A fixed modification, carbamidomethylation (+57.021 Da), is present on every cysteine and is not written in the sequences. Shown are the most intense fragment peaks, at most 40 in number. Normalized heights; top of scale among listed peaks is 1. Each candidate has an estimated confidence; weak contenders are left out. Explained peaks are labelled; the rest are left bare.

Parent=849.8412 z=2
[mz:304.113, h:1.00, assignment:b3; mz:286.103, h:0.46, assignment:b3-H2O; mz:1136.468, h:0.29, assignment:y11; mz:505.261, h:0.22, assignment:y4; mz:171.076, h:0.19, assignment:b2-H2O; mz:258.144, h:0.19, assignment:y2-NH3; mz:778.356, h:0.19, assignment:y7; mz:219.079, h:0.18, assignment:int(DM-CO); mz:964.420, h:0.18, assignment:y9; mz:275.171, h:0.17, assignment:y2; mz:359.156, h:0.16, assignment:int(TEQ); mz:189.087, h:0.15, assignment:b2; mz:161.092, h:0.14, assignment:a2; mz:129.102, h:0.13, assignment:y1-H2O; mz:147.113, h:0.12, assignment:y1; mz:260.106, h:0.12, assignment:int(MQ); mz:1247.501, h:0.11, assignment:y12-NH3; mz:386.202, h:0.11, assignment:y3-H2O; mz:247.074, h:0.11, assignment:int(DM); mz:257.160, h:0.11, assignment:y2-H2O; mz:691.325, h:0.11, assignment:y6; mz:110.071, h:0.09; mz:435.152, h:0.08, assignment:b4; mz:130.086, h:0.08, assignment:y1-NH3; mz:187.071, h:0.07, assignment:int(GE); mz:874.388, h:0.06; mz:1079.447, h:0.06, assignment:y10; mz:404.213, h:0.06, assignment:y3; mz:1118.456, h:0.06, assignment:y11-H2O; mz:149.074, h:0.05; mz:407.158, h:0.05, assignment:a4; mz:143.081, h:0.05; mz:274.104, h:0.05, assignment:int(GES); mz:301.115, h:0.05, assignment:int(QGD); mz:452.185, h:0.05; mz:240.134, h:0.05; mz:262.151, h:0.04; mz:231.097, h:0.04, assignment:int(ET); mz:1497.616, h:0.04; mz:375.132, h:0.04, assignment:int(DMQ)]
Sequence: TSDMQGDGESGETEQK
Assignment confidence: 99%
Alternatives: none
Modified residues: none | Elemental formula: C64H103N19O33S | Theoretical neutral mass: 1697.6686 Da | Error: -0.5 ppm | Share of listed intensity explained: 92% | Bond coverage: 12 of 15 | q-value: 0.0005 | Measured neutral mass: 1697.668 Da | Termini: one end was not made by the enzyme | Residues the ladder does not order: T1-S2, G8-E9, G11-E12

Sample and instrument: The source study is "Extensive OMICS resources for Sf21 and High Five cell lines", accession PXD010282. Species listed for the study: Spodoptera frugiperda and Trichoplusia ni. Experimental condition: strain: Sf21; material: cells; extract: tryptic peptides, high pH reversed-phase prefractionated; method: MaxQuant Andromeda peak list, HCD FTMS. Digestion enzyme: trypsin. The peak lists were processed by MaxQuant, which moves fragments of known charge to their 1+ m/z.